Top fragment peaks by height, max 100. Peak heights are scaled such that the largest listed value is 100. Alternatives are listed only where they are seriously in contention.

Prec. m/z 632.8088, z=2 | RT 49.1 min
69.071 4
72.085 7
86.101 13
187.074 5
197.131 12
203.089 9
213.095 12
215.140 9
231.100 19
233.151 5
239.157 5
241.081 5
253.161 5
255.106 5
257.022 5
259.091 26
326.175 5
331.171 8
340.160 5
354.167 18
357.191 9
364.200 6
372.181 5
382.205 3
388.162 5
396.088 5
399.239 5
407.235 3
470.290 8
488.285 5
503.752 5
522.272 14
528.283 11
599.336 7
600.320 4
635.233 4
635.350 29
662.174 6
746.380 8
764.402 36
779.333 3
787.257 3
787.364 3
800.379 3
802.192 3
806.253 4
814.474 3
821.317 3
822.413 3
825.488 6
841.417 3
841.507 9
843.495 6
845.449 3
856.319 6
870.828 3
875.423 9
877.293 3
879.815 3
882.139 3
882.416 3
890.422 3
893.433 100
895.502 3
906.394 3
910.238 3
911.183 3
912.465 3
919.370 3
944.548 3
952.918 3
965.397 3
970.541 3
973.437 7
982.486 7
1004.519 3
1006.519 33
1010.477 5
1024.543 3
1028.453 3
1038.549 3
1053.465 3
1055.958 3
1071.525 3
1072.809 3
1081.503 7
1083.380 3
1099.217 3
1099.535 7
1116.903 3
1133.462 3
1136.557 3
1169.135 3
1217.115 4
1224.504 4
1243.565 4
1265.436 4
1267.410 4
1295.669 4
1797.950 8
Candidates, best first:
- EEIEELREAF, very high, 99%
Modifications: none; Monoisotopic mass: 1263.5983 Da; Precursor mass error: +3.8 ppm; Share of listed intensity explained: 48%; Bonds covered: 6 of 9; Species: Homo sapiens; Order not shown by the fragments: R7-A9
Ions assigned: a2 = 231.100, b2-H2O = 241.081, b2 = 259.091, b3-H2O = 354.167, int. REA = 357.191, b3 = 372.181, int. ELR = 399.239, y4 = 522.272, int. EELR = 528.283, y5 = 635.350, y6-H2O = 746.380, y6 = 764.402, y7-H2O = 875.423, b7-NH3 = 882.416, y7 = 893.433, y8 = 1006.519, b8-H2O = 1010.477, b9-H2O = 1081.503, b9 = 1099.535

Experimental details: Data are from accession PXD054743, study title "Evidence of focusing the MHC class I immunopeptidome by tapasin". The sample was prepared from Homo sapiens. The sample: strain: LCL 721.220; material: B-lymphoblast cell line; genotype: HLA-B*44:05 with tapasin; extract: MHC class I immunoaffinity purified peptides, acid eluted; fraction: 1. Was there a digestion step? No, the peptides were measured without protease treatment. Acquired on TripleTOF 5600.